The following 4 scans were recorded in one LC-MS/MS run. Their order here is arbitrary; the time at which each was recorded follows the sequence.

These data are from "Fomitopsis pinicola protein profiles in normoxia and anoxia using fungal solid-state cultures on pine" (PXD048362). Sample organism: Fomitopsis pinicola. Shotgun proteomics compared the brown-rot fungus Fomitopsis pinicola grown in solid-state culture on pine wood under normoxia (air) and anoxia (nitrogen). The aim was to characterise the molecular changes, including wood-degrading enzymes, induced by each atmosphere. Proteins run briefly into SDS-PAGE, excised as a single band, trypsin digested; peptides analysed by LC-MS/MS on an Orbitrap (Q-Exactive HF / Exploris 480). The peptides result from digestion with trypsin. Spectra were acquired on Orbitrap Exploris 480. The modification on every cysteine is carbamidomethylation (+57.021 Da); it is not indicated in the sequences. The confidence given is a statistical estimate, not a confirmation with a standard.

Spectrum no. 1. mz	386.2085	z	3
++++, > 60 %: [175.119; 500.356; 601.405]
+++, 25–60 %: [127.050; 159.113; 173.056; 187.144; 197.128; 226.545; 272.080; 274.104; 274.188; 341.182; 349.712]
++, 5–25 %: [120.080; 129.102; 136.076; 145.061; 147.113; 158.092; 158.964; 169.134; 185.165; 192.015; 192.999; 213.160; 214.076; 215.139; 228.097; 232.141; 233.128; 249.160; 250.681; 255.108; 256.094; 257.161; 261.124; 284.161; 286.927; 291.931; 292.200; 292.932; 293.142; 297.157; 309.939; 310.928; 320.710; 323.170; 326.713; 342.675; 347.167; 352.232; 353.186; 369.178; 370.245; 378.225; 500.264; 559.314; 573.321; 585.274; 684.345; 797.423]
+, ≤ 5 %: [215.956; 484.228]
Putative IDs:
1) VPYIVTHDGR | 99%
Peak assignments: 175.12 -> y1, 232.14 -> y2, 347.17 -> y3, 484.23 -> y4, 585.27 -> y5, 293.14 -> y5^2, 684.35 -> y6, 342.68 -> y6^2, 797.42 -> y7, 353.19 -> y9^3, 197.13 -> b2, 158.09 -> y1-NH3, 169.13 -> a2, 136.08 -> immonium Y
Recorded at 24.4 min

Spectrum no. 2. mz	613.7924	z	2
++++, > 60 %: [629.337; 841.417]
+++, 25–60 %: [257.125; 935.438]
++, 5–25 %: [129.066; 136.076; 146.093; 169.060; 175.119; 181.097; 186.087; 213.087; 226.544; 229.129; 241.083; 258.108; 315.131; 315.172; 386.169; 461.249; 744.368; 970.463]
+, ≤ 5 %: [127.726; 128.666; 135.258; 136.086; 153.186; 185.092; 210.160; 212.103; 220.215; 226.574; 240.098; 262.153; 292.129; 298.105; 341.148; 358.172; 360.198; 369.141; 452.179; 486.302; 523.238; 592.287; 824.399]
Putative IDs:
1) AGQEPDPATNAR | 99%
Peak assignments: 175.12 -> y1, 360.20 -> y3, 461.25 -> y4, 629.34 -> y6, 315.17 -> y6^2, 744.37 -> y7, 841.42 -> y8, 970.46 -> y9, 129.07 -> b2, 257.13 -> b3, 386.17 -> b4, 824.40 -> y8-NH3, 240.10 -> b3-NH3, 369.14 -> b4-NH3, 229.13 -> a3, 358.17 -> a4, 185.09 -> internal PD-CO, 186.09 -> internal GQ, 213.09 -> internal PD, 258.11 -> internal QE, 315.13 -> internal GQE
Recorded at 12.7 min

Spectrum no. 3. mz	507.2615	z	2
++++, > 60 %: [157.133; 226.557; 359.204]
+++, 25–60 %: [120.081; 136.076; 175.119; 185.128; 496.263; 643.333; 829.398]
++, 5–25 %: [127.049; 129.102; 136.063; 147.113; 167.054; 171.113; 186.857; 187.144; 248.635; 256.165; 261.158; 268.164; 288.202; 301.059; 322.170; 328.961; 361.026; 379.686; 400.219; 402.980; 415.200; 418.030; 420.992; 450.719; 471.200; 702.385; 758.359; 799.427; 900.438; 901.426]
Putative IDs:
1) LAADFHPSR | 99%
Peak assignments: 175.12 -> y1, 359.20 -> y3, 496.26 -> y4, 248.64 -> y4^2, 643.33 -> y5, 322.17 -> y5^2, 758.36 -> y6, 379.69 -> y6^2, 829.40 -> y7, 415.20 -> y7^2, 900.44 -> y8, 450.72 -> y8^2, 185.13 -> b2, 256.17 -> b3, 157.13 -> a2, 471.20 -> internal ADFH, 120.08 -> immonium F
Recorded at 39.5 min

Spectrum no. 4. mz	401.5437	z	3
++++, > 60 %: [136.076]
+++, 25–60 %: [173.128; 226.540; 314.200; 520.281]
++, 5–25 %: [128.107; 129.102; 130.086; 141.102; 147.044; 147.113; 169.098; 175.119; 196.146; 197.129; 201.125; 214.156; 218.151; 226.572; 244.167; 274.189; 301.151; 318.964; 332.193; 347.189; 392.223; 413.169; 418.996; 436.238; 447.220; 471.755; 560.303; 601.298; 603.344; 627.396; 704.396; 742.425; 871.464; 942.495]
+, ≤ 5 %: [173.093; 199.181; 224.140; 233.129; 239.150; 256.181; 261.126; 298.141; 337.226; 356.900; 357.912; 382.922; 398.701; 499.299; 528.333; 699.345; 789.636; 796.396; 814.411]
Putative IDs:
1) YPAEDVRQPK | 99%
Peak assignments: 147.11 -> y1, 244.17 -> y2, 528.33 -> y4, 627.40 -> y5, 314.20 -> y5^2, 742.43 -> y6, 871.46 -> y7, 436.24 -> y7^2, 942.50 -> y8, 471.76 -> y8^2, 520.28 -> y9^2, 347.19 -> y9^3, 261.13 -> b2, 129.10 -> y1-H2O, 130.09 -> y1-NH3, 233.13 -> a2, 298.14 -> internal PAE, 413.17 -> internal PAED, 136.08 -> immonium Y
Recorded at 15.8 min